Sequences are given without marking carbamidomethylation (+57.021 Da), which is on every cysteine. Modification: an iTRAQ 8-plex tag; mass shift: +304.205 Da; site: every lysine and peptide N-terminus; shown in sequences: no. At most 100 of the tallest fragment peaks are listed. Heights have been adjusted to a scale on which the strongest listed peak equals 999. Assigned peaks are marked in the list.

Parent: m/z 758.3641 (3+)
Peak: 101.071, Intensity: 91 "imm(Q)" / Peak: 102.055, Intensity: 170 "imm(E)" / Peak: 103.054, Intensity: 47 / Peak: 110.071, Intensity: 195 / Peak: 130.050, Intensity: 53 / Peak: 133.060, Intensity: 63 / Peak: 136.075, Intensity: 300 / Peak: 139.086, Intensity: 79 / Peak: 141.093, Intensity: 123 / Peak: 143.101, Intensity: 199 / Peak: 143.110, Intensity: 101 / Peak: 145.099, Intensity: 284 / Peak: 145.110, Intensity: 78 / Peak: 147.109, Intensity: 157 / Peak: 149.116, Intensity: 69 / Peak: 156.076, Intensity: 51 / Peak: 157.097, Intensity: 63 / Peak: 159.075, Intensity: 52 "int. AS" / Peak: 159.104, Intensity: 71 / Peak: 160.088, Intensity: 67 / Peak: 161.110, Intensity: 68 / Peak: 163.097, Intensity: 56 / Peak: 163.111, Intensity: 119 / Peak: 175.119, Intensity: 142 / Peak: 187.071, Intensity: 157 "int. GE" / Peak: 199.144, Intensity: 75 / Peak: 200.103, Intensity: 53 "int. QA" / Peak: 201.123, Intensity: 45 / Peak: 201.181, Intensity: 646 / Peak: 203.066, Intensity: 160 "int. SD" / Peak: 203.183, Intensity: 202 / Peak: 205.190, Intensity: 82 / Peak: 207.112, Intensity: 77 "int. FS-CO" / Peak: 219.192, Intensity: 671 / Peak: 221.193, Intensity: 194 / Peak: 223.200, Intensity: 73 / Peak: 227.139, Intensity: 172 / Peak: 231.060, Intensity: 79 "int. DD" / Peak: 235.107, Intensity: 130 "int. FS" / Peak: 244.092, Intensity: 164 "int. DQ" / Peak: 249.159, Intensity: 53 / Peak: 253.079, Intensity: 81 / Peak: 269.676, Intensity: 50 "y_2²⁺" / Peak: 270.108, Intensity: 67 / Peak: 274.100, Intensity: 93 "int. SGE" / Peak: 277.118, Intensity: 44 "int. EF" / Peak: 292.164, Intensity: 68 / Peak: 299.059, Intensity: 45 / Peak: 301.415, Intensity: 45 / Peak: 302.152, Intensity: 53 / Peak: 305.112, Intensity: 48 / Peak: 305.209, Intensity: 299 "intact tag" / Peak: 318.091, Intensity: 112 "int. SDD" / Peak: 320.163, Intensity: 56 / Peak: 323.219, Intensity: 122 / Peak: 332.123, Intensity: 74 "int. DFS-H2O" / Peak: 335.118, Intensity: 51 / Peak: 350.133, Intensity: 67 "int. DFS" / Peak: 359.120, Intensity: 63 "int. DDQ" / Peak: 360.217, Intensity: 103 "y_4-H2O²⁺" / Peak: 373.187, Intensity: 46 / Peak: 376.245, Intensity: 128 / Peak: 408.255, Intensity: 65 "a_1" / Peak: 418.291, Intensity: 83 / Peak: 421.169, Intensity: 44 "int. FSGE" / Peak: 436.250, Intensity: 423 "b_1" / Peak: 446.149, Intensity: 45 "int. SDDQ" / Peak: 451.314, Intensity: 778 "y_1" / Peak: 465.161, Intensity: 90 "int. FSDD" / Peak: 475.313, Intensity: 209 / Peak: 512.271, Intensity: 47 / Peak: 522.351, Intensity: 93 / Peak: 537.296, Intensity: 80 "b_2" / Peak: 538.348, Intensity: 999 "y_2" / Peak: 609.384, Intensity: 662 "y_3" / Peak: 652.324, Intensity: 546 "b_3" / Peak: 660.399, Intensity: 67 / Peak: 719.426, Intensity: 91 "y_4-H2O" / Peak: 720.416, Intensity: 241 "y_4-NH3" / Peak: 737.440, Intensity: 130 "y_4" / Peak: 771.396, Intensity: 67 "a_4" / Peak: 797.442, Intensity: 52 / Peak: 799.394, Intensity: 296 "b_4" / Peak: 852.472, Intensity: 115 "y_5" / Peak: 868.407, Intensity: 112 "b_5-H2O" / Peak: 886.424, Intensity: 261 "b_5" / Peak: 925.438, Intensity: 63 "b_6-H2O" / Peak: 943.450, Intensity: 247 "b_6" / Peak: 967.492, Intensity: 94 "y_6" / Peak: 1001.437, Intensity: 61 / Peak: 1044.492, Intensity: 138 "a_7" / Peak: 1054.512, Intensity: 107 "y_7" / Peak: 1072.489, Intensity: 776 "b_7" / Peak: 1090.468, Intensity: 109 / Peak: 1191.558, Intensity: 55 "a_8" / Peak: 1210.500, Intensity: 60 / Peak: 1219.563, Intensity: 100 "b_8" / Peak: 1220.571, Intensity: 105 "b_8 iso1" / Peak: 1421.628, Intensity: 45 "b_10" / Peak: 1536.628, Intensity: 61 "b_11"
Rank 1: MTDFSGEFSDDQASK
Confidence: high
Mods: only the fixed ones
Molecular formula: C83[13C]14H149N23[15N]2O35S
Precursor mass error: -3.3 ppm
Share of listed intensity explained: 59%
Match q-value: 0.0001
Measured neutral mass: 2272.070 Da
Cleavage: one end was not made by the enzyme
Stretches of unproven order: none

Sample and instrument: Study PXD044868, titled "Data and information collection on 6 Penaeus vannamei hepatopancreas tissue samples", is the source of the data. organism=Penaeus vannamei. Recorded for this sample: material: hepatopancreas; treatment: white spot syndrome virus infection; time: 12 h post infection. Peptides were generated by digestion with trypsin. MS instrument: Q Exactive HF.